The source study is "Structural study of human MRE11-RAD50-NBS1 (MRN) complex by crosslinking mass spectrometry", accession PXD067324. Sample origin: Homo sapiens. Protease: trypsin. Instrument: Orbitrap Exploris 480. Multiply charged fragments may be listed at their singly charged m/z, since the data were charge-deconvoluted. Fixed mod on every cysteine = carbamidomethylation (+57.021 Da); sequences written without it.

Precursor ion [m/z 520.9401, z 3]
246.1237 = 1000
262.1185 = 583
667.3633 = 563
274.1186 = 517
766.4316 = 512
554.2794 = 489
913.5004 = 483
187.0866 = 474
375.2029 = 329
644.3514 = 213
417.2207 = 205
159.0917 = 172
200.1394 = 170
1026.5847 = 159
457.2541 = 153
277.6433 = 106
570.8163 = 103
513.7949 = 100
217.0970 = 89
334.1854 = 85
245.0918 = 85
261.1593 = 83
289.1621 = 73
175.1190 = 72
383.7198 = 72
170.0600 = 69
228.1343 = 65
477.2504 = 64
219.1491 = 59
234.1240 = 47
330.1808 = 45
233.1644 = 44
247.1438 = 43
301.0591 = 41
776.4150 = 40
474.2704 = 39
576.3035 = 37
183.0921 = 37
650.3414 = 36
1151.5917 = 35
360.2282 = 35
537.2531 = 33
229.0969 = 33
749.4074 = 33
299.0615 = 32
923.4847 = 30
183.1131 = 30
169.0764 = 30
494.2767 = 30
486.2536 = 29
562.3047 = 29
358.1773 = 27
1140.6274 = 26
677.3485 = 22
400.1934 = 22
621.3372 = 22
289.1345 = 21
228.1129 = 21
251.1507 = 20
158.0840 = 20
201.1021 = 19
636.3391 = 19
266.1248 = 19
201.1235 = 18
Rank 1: SWFNLFVIHQNR
Estimated probability: 0.99
Monoisotopic mass: 1559.7997 Da
Precursor error: -0.8 ppm
Intensity explained: 83%
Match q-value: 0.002
Source protein: Double-strand break repair protein MRE11 (MRE11, P49959)
Taxon: Homo sapiens
Termini: one end was not made by the enzyme
Stretches of unproven order: S1-W2
Peak assignments:
175.1190: y1
289.1621: y2
417.2207: y3
554.2794: y4
277.6433: y4^2
667.3633: y5
334.1854: y5^2
766.4316: y6
383.7198: y6^2
913.5004: y7
457.2541: y7^2
1026.5847: y8
513.7949: y8^2
1140.6274: y9
570.8163: y9^2
644.3514: y10^2
274.1186: b2
400.1934: y3-NH3
537.2531: y4-NH3
650.3414: y5-NH3
749.4074: y6-NH3
375.2029: y6-NH3^2
562.3047: y9-NH3^2
246.1237: a2
200.1394: NL-CO internal
219.1491: FV-CO internal
228.1343: NL internal
233.1644: LF-CO internal
234.1240: FN-CO internal
247.1438: FV internal
251.1507: IH internal
261.1593: LF internal
262.1185: FN internal
266.1248: HQ internal
360.2282: LFV internal
474.2704: NLFV internal
159.0917: imm W